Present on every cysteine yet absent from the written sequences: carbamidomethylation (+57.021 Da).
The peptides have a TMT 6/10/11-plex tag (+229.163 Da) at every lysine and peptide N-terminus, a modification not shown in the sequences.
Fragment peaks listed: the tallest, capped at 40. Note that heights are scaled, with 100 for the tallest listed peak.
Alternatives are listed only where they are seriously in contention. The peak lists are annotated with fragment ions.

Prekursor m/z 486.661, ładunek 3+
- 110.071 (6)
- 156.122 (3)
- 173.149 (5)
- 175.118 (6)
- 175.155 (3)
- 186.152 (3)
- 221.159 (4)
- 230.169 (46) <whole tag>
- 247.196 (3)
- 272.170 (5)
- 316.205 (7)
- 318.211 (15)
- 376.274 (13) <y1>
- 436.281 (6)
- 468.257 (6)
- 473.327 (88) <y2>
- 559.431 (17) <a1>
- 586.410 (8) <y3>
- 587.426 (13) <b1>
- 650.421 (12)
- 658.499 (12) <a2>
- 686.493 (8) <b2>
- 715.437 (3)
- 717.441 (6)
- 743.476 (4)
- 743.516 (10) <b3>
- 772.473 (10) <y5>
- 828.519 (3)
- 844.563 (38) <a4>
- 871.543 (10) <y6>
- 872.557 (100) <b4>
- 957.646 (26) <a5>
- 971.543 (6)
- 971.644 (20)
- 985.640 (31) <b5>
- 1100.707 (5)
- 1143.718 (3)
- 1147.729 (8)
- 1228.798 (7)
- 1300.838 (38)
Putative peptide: KVGEIPK - 99%
Molecular formula: C59[13C]12H123N12[15N]3O16; Theoretical neutral mass: 1456.9586 Da; Cleavages seen: 6 of 6; Source protein: Uncharacterized protein (NEMVEDRAFT_v1g245153, A7SGM0); Species: Nematostella vectensis; Precursor neutral mass: 1456.961 Da

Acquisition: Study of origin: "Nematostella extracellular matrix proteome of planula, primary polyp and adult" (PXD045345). Sample origin: Nematostella vectensis. Sample details: material: decellularized mesoglea (extracellular matrix). Enzyme used for proteolysis: trypsin. The instrument in this experiment was Q Exactive.